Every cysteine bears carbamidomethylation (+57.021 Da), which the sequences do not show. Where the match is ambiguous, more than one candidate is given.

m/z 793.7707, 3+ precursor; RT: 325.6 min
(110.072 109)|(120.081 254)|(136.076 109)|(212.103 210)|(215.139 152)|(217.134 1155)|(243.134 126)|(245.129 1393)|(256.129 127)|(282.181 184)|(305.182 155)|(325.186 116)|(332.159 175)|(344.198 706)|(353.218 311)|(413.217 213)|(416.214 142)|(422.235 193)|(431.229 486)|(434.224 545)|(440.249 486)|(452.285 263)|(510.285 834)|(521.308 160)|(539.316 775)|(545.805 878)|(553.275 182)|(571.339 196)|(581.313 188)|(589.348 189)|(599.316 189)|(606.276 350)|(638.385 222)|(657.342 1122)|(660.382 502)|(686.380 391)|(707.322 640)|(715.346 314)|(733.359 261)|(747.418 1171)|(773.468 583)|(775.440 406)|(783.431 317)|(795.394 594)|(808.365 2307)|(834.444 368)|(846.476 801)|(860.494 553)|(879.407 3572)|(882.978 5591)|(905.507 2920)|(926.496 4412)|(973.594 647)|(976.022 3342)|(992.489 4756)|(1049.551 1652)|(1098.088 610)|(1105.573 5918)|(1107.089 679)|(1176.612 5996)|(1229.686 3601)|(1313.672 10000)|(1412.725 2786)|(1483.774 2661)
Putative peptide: LAPFVSPALAVHALLATTGDESAK (prob. 99%)
Elemental formula: C108H175N27O33
Theoretical neutral mass: 2378.2846 Da
Bonds covered: 19 of 23
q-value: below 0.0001
From protein: Signal peptidase (BN1205_031760, B9QND8)
Organism: Toxoplasma gondii
Stretches of unproven order: L1-A2, G19-D20, S22-K24
Marked peaks: y3+ (305.182), y4+ (434.224), y6+ (606.276), y7+ (707.322), y8+ (808.365), y9+ (879.407), y10+ (992.489), y11+ (1105.573), y12+ (1176.612), y13+ (1313.672), y13++ (657.342), y14+ (1412.725), y15+ (1483.774), y17++ (834.444), y18++ (882.978), y19++ (926.496), y20++ (976.022), y21++ (1049.551), y22++ (1098.088), b3+ (282.181), b8+ (783.431), y4-H2O+ (416.214), internal-PF-CO (217.134), internal-PF (245.129), internal-SPA (256.129), internal-PFV (344.198), internal-PALA (353.218), internal-PFVS (431.229), internal-PALAV (452.285), internal-PALAVH (589.348), internal-PFVSPA (599.316), immonium H (110.072), immonium F (120.081)

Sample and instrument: Species listed for the study: Homo sapiens and Toxoplasma gondii RH. The sample: strain: RH AP2XII-1 mAID / AP2XI-2 mAID; material: infected human foreskin fibroblast cells; genotype: AP2XII-1 and AP2XI-2 conditional double knockdown (auxin-inducible degron); treatment: indole-3-acetic acid (AP2 depletion); time: 48 h; medium: DMEM with 10% fetal bovine serum. Proteolytic enzyme: trypsin. Mass spectrometer used: Q Exactive HF.